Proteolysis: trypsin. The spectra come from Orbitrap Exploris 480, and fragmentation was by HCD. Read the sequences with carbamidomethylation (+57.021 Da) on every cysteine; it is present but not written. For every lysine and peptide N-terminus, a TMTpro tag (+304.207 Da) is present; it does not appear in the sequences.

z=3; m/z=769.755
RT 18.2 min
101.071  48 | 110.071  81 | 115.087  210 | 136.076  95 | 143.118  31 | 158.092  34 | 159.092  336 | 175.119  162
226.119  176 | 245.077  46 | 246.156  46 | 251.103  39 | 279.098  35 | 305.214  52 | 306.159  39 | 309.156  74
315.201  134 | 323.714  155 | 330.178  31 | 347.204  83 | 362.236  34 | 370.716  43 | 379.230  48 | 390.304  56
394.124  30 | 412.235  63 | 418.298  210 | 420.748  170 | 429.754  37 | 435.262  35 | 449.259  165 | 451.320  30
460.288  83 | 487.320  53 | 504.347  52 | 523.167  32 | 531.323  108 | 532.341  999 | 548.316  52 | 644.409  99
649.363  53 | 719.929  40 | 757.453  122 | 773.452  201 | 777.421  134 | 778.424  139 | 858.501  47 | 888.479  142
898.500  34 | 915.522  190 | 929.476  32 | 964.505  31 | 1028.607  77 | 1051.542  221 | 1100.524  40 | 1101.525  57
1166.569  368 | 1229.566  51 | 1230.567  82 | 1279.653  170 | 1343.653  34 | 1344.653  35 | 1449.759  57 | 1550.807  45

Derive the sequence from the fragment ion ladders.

Neutral precursor mass: 2306.243 Da, from m/z 769.755 at charge 3+.

y ions read from the C-terminal end; the starting point is water plus a proton (19.018):
y1 175.119: +156.101 = R
y2 246.156: +71.037 = A
y3 347.204: +101.048 = T
y4 460.288: +113.084 = L/I
y5 531.323: +71.035 = A
y6 644.409: +113.086 = L/I
y7 773.452: +129.043 = maybe E
y8 888.479: +115.027 = D
y9 1051.542: +163.063 = Y
y10 1166.569: +115.027 = D
y11 1279.653: +113.084 = L/I
y13 1449.759: +170.106 = possibly A + V, or G + L/I (order not shown)
y14 1550.807: +101.048 = T
Remaining mass between the last y ion and MH+: 756.44 = residues not identified by this step

b ladder from the N-terminus, baseline proton = 1.007:
b1 418.298: +417.291 = L/I with the terminal +304.21
b2 532.341: +114.043 = N
b4 757.453: +225.112 = possibly P + Q (order not shown)
b5 858.501: +101.048 = T
b6 915.522: +57.021 = G
b7 1028.607: +113.085 = L/I

What the steps support is LN[225.112 Da]TGLLDYD[129.043 Da]LALTAR; they leave the rest open. Leu and Ile weigh the same, so both are written L.

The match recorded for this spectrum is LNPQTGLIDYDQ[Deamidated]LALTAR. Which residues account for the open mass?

225.112 = PQ (calculated 225.111)
129.043 = Q[Deamidated] (calculated 129.043)
The whole peptide comes to 2306.244 Da, against 2306.243 measured.

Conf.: confident
Marked peaks:
mz,ion
175.12,y1
246.16,y2
347.20,y3
460.29,y4
531.32,y5
644.41,y6
773.45,y7
888.48,y8
1051.54,y9
1166.57,y10
1279.65,y11
1449.76,y13
1550.81,y14
418.30,b1
532.34,b2
757.45,b4
858.50,b5
915.52,b6
1028.61,b7
158.09,y1-17
330.18,y3-17
898.50,b6-17
390.30,a1
504.35,a2
226.12,internal-PQ
245.08,internal-DQ[Deamidated]
251.10,internal-DY-28
279.10,internal-DY
394.12,internal-DYD
523.17,internal-DYDQ[Deamidated]
101.07,imm Q
136.08,imm Y
305.21,tag ion